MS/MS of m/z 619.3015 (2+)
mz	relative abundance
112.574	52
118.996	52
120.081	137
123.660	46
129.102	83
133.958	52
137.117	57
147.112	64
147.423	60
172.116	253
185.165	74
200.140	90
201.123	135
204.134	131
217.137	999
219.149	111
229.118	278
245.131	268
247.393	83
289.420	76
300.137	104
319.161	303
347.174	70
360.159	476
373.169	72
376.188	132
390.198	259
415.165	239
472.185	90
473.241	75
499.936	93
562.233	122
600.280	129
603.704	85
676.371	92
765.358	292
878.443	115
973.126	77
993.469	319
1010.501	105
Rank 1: MIDLFPMAN[Deamidated]GK - confident
Elemental formula: C55H88N12O16S2
Calculated mass: 1236.5883 Da
Intensity explained: 72%
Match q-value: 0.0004
From protein: RagB/SusD domain protein (Fjoh_4094, A5FCG9)
Protein positions: 347-357
Observed mass: 1236.588 Da
Annotation: 120.081 F immonium, 129.102 y1-H2O, 147.112 y1, 201.123 internal ID-CO, 204.134 y2, 217.137 a2, 229.118 internal ID, 245.131 b2, 300.137 internal PMA, 319.161 y3, 360.159 b3, 373.169 y4-NH3, 376.188 internal DLF, 390.198 y4, 415.165 internal PMAN[Deamidated], 472.185 internal PMAN[Deamidated]G, 473.241 b4, 765.358 y7, 878.443 y8, 993.469 y9

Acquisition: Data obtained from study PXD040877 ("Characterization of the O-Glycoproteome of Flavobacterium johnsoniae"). organism=Flavobacterium johnsoniae UW101. Recorded for this sample: strain: UW101; extract: SDS-PAGE gel bands, trypsin digest. The proteins had been digested by trypsin. Spectrometer: Orbitrap Fusion Lumos.